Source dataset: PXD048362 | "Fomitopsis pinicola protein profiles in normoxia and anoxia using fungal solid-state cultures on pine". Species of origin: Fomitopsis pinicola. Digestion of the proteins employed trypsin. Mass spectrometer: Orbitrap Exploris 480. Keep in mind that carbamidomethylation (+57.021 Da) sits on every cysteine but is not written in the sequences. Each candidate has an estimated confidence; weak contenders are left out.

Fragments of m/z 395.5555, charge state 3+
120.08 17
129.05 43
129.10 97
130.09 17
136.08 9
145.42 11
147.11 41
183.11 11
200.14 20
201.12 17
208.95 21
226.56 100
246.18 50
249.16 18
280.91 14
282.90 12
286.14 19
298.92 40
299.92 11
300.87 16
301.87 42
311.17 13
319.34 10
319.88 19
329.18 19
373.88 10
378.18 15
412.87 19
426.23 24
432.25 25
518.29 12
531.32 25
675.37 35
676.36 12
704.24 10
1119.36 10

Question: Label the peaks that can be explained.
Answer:
147.11  y1
246.18  y2
432.25  y4
531.32  y5
200.14  b2
329.18  b3
426.23  b4
129.10  y1-H2O
130.09  y1-NH3
183.11  b2-NH3
311.17  b3-H2O
286.14  internal VAD

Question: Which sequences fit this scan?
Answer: AKEPVEVADVK [99%]

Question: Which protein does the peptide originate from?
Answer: W2 domain-containing protein (FOMPIDRAFT_1021680, S8EL27, Fomitopsis schrenkii), residues 105 to 115.